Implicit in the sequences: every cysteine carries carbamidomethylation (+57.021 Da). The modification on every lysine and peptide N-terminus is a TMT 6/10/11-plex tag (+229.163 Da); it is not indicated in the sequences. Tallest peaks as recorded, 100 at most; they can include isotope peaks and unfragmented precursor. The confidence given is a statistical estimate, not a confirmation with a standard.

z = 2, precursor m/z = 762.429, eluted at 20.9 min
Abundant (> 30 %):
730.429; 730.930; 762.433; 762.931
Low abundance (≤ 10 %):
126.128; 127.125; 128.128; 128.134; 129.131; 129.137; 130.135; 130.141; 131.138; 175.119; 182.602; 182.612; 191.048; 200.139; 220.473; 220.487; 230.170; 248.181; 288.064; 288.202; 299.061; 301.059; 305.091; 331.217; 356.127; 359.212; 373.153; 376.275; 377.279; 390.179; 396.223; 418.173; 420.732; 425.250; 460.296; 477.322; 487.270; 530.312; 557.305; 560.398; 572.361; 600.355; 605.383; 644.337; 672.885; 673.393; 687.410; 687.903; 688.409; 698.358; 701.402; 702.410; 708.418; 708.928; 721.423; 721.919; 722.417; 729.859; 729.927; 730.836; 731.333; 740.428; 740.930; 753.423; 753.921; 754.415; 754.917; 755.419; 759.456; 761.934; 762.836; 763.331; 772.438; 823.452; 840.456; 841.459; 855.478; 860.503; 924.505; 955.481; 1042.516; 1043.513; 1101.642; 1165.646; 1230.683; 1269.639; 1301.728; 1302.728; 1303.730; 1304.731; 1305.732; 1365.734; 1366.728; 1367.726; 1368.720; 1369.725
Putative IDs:
#1 EQLTAM[Oxidation]QTK (90%)
Formula: C59[13C]8H116N14[15N]2O21S
Intensity explained: 53%
Bond coverage: 8 of 8
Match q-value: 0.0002
Neutral mass: 1522.843 Da
Residues the ladder does not order: none
Interpreted peaks: 126.128 -> reporter, 127.125 -> reporter, 128.128 -> reporter, 128.134 -> reporter, 129.131 -> reporter, 129.137 -> reporter, 130.135 -> reporter, 130.141 -> reporter, 131.138 -> reporter, 230.170 -> cleaved tag, 331.217 -> a1, 359.212 -> b1, 376.275 -> y1, 377.279 -> y1 iso1, 460.296 -> y2-17, 477.322 -> y2, 487.270 -> b2, 572.361 -> a3, 600.355 -> b3, 605.383 -> y3, 701.402 -> b4, 702.410 -> b4 iso1, 730.429 -> p-64(2+), 730.930 -> p-64(2+) iso1, 753.423 -> p-18(2+), 753.921 -> p-18(2+) iso1, 759.456 -> y5-64, 772.438 -> b5, 823.452 -> y5, 855.478 -> b6-64, 860.503 -> y6-64, 924.505 -> y6, 1101.642 -> y8-64, 1165.646 -> y8

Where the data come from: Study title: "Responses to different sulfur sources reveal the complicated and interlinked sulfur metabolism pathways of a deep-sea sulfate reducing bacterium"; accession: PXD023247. The origin of the sample is Oceanidesulfovibrio marinus. Conditions of this sample: run type: fraction series; strain: CS1; material: cells. Protease: trypsin. Mass spectrometer Q Exactive Plus, fragmentation HCD.